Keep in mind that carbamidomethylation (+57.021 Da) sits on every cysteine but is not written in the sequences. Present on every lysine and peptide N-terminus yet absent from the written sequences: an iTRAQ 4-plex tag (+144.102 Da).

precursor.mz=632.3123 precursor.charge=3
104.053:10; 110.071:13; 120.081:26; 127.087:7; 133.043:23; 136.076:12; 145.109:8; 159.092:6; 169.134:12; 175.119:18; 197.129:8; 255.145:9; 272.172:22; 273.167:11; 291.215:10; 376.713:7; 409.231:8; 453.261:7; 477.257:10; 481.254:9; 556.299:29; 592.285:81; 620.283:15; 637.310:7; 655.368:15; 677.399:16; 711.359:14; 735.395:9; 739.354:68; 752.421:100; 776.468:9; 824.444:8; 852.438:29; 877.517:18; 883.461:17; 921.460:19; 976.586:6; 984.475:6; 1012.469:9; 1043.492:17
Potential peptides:
* QGFDFLCMPVFHPR - confident, 99%
Mass error: +0.6 ppm; Intensity explained: 82%; Bond coverage: 12 of 13; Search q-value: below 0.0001; Species: Mus musculus; Measured neutral mass: 1893.915 Da
Labelled peaks: 104.053 -> imm. M | 110.071 -> imm. H | 120.081 -> imm. F | 133.043 -> imm. C(cam) | 145.109 -> cleaved tag | 169.134 -> int. PV-CO | 175.119 -> y1 | 197.129 -> int. PV | 255.145 -> y2-NH3 | 272.172 -> y2 | 273.167 -> b1 | 376.713 -> y6^2 | 409.231 -> y3 | 477.257 -> b3 | 481.254 -> int. PVFH | 556.299 -> y4 | 592.285 -> b4 | 655.368 -> y5 | 711.359 -> a5 | 735.395 -> y6-NH3 | 739.354 -> b5 | 752.421 -> y6 | 824.444 -> a6 | 852.438 -> b6 | 883.461 -> y7 | 984.475 -> a7 | 1012.469 -> b7 | 1043.492 -> y8

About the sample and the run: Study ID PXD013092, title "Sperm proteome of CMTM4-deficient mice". Sample from Mus musculus. Sample details: material: sperm; itraq mix: Cmtm4 knockout and wild type. Protein digestion was performed with trypsin. Mass spectrometer used: Q Exactive.